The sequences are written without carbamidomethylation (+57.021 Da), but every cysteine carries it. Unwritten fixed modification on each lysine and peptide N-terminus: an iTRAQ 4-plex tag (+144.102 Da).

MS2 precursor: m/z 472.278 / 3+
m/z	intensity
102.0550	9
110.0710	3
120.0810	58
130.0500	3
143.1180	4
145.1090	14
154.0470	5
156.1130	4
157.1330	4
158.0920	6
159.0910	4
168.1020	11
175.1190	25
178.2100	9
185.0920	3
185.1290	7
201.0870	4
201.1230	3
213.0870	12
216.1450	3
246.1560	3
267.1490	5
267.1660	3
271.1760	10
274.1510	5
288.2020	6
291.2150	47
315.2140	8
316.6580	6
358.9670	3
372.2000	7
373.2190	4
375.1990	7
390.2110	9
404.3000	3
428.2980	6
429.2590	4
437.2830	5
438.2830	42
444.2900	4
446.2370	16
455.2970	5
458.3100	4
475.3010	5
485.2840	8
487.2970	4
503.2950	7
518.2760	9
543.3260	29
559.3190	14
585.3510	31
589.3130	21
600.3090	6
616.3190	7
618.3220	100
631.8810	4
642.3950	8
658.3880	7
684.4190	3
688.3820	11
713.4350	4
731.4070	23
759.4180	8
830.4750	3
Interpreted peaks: 291.2150 is y1+ +K, 438.2830 is y2+ +F, 585.3510 is y3+ +F, 684.4190 is y4+ +V, 390.2110 is b3+ +GTS, 503.2950 is b4+ +L, 618.3220 is b5+ +D, 731.4070 is b6+ +L, 830.4750 is b7+ +V, 372.2000 is b3-H2O+, 485.2840 is b4-H2O+, 600.3090 is b5-H2O+, 475.3010 is a4+, 201.1230 is int SL, 120.0810 is F immonium, 145.1090 is whole tag
Rank 1: GTSLDLVFFK (confidence 99%)
PTMs: only the fixed ones; Chemical formula: C62[13C]6H107N13[15N]2O17; Calculated mass: 1413.8111 Da; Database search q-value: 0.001; Taxon: Mus musculus

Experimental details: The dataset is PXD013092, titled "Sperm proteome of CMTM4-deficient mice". In terms of species, the sample is from Mus musculus. Conditions of this sample: material: sperm; itraq mix: Cmtm4 knockout and wild type. Digestion enzyme: trypsin. Source instrument: Q Exactive.